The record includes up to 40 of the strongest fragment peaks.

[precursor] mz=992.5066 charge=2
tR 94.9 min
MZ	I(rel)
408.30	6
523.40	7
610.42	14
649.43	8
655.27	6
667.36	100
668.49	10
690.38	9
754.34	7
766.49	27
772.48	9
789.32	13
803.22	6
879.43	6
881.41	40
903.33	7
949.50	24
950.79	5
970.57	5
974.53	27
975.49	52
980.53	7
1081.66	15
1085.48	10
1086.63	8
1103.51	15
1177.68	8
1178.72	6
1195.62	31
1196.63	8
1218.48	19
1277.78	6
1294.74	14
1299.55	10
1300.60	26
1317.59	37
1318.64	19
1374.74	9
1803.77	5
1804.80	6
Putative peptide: DFVTNLVNSLDVGSDNIR(+6) (secure)
Modified residues: a heavy SILAC label on R18
Error: -0.9 ppm
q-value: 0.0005
Measured neutral mass: 1982.999 Da
Residues the ladder does not order: D1-L6, S9-L10, N16-I17
What each peak is:
ion	m/z
y3	408.30
y4	523.40
y5	610.42
y6	667.36
y7	766.49
y8	881.41
y10	1081.66
y11	1195.62
y12	1294.74
b6	690.38
b7	789.32
b8	903.33
b10	1103.51
b11	1218.48
b12	1317.59
b13	1374.74
b17	1803.77
y6-H2O	649.43
y11-H2O	1177.68
y12-NH3	1277.78
y15-H2O(2+)	803.22
b7-NH3	772.48
b10-H2O	1085.48
b12-H2O	1299.55
b12-NH3	1300.60
y6 isotope	668.49
y11 isotope	1196.63
b12 isotope	1318.64
b17 isotope	1804.80

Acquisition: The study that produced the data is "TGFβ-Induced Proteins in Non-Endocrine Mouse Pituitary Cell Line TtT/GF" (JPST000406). The sample material stems from Mus musculus. Conditions of this sample: strain: TtT/GF; material: cultured cells; silac mix: vehicle (light) and TGFβ (heavy); fraction: fraction 1. Protein cleavage by trypsin. The mass spectrometer used for acquisition was LTQ Orbitrap. Fragments were measured at unit resolution, so match them within 0.5 m/z.